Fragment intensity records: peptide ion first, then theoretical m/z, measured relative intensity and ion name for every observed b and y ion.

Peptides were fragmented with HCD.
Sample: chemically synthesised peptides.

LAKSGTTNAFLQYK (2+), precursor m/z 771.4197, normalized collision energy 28
147.1128 / 10 "y1"
185.1284 / 5 "b2"
310.1761 / 29 "y2"
313.2234 / 10 "b3"
400.2554 / 16 "b4"
438.2347 / 11 "y3"
551.3188 / 12 "y4"
558.3246 / 4 "b6"
679.3591 / 100 "y12^2"
698.3670 / 13 "b13^2"
698.3872 / 13 "y5"
714.8777 / 36 "y13^2"
769.4243 / 11 "y6"
844.4523 / 4 "b9"
883.4672 / 11 "y7"
984.5149 / 14 "y8"
991.5208 / 6 "b10"
1085.5626 / 12 "y9"
1104.6047 / 7 "b11"
1142.5841 / 30 "y10"
1229.6161 / 75 "y11"
1232.6633 / 14 "b12"
1357.7111 / 6 "y12"

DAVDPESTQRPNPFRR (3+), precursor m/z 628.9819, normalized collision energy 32
175.1190 / 16 "y1"
187.0713 / 29 "b2"
286.1397 / 9 "b3"
288.1743 / 1 "y4^2"
393.7221 / 1 "y6^2"
401.1667 / 5 "b4"
471.7727 / 1 "y7^2"
535.8019 / 2 "y8^2"
575.3412 / 1 "y4"
586.3258 / 4 "y9^2"
629.8418 / 17 "y10^2"
694.3631 / 9 "y11^2"
742.8895 / 100 "y12^2"
786.4370 / 2 "y6"
800.4030 / 37 "y13^2"
849.9371 / 6 "y14^2"

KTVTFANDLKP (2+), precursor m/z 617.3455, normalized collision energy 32
116.0706 / 100 "y1"
230.1499 / 18 "b2"
244.1656 / 54 "y2"
329.2183 / 23 "b3"
357.2496 / 16 "y3"
430.2660 / 11 "b4"
439.2243 / 10 "b8^2"
453.2400 / 5 "y8^2"
559.8138 / 7 "b10^2"
577.3344 / 21 "b5"
586.3195 / 6 "y5"
648.3715 / 14 "b6"
657.3566 / 9 "y6"
762.4145 / 13 "b7"
804.4250 / 7 "y7"
877.4414 / 81 "b8"
905.4727 / 17 "y8"
990.5255 / 76 "b9"
1004.5411 / 14 "y9"
1105.5887 / 17 "y10"
1118.6205 / 14 "b10"

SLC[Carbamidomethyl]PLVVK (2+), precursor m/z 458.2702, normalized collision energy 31
147.1128 / 15 "y1"
201.1234 / 33 "b2"
246.1812 / 19 "y2"
278.1969 / 2 "y5^2"
345.2496 / 16 "y3"
358.2122 / 31 "y6^2"
361.1540 / 9 "b3"
414.7542 / 1 "y7^2"
458.3337 / 9 "y4"
555.3865 / 90 "y5"
571.2908 / 1 "b5"
670.3593 / 1 "b6"
715.4171 / 100 "y6"

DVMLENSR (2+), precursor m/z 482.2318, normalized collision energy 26
175.1190 / 3 "y1"
215.1026 / 39 "b2"
262.1510 / 2 "y2"
309.6639 / 1 "y5^2"
346.1431 / 13 "b3"
375.1842 / 17 "y6^2"
376.1939 / 11 "y3"
459.2272 / 2 "b4"
505.2365 / 52 "y4"
618.3206 / 70 "y5"
749.3610 / 100 "y6"

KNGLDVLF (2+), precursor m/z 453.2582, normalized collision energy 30
166.0863 / 100 "y1"
243.1452 / 2 "b2"
264.6425 / 1 "b5^2"
279.1703 / 16 "y2"
314.1767 / 1 "b6^2"
370.7187 / 1 "b7^2"
413.2507 / 3 "b4"
528.2776 / 20 "b5"
627.3461 / 92 "b6"
740.4301 / 44 "b7"

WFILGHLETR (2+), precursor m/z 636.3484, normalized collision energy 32
175.1190 / 16 "y1"
276.1666 / 31 "y2"
328.1797 / 3 "y5^2"
334.1550 / 78 "b2"
356.6905 / 10 "y6^2"
405.2092 / 6 "y3"
413.2325 / 22 "y7^2"
447.2391 / 18 "b3"
469.7745 / 25 "y8^2"
518.2933 / 17 "y4"
543.3087 / 19 "y9^2"
655.3522 / 21 "y5"
712.3737 / 100 "y6"
825.4577 / 92 "y7"
938.5418 / 85 "y8"
996.5302 / 3 "b8"
1085.6102 / 24 "y9"

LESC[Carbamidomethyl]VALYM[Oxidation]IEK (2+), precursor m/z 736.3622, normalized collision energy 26
147.1128 / 6 "y1"
243.1339 / 52 "b2"
276.1554 / 7 "y2"
330.1660 / 12 "b3"
389.2395 / 6 "y3"
490.1966 / 8 "b4"
536.2748 / 14 "y4"
571.7828 / 6 "y9^2"
589.2650 / 9 "b5"
615.2989 / 11 "y10^2"
660.3021 / 7 "b6"
679.8202 / 1 "y11^2"
699.3382 / 40 "y5"
773.3862 / 5 "b7"
812.4222 / 36 "y6"
883.4594 / 100 "y7"
936.4495 / 2 "b8"
982.5278 / 36 "y8"
1083.4850 / 3 "b9"
1142.5585 / 16 "y9"
1196.5690 / 1 "b10"
1229.5905 / 53 "y10"
1358.6331 / 3 "y11"

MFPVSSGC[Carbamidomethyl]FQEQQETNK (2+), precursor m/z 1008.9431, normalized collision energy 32
147.1128 / 11 "y1"
261.1557 / 21 "y2"
279.1162 / 45 "b2"
362.2034 / 25 "y3"
376.1689 / 18 "b3"
475.2374 / 5 "b4"
491.2460 / 20 "y4"
619.3046 / 23 "y5"
747.3632 / 25 "y6"
771.8281 / 8 "y13^2"
869.8887 / 83 "y15^2"
876.4058 / 37 "y7"
943.4229 / 10 "y16^2"
1004.4644 / 29 "y8"
1151.5327 / 28 "y9"
1311.5634 / 20 "y10"
1368.5848 / 38 "y11"
1455.6169 / 47 "y12"
1542.6489 / 100 "y13"
1641.7173 / 14 "y14"
1738.7701 / 23 "y15"

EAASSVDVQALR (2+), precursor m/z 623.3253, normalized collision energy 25
175.1190 / 14 "y1"
201.0870 / 36 "b2"
272.1241 / 21 "b3"
288.2030 / 11 "y2"
351.2007 / 1 "y6^2"
359.1561 / 10 "b4"
359.2401 / 24 "y3"
400.7349 / 3 "y7^2"
444.2509 / 4 "y8^2"
446.1881 / 4 "b5"
487.2987 / 38 "y4"
487.7669 / 9 "y9^2"
523.2855 / 9 "y10^2"
545.2566 / 3 "b6"
558.8040 / 2 "y11^2"
586.3671 / 25 "y5"
660.2835 / 3 "b7"
701.3940 / 100 "y6"
759.3519 / 1 "b8"
800.4625 / 46 "y7"
887.4945 / 51 "y8"
958.4476 / 1 "b10"
974.5266 / 44 "y9"
1045.5636 / 25 "y10"
1071.5317 / 1 "b11"
1116.6007 / 1 "y11"

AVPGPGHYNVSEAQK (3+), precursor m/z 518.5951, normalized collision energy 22
147.1128 / 1 "y1"
171.1128 / 10 "b2"
346.2085 / 1 "y3"
469.7325 / 1 "y8^2"
475.2511 / 1 "y4"
562.2831 / 2 "y5"
615.2991 / 8 "y11^2"
643.8098 / 7 "y12^2"
661.3515 / 1 "y6"
692.3362 / 100 "y13^2"
775.3945 / 1 "y7"
938.4578 / 1 "y8"

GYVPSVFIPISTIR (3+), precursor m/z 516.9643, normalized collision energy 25
175.1190 / 7 "y1"
221.0921 / 45 "b2"
320.1605 / 16 "b3"
343.7134 / 76 "y6^2"
476.2827 / 35 "y4"
589.3668 / 11 "y5"
603.3137 / 11 "b6"
615.3663 / 20 "y11^2"
664.9005 / 7 "y12^2"
686.4196 / 100 "y6"
750.3821 / 26 "b7"
799.5036 / 6 "y7"
863.4662 / 9 "b8"
946.5720 / 13 "y8"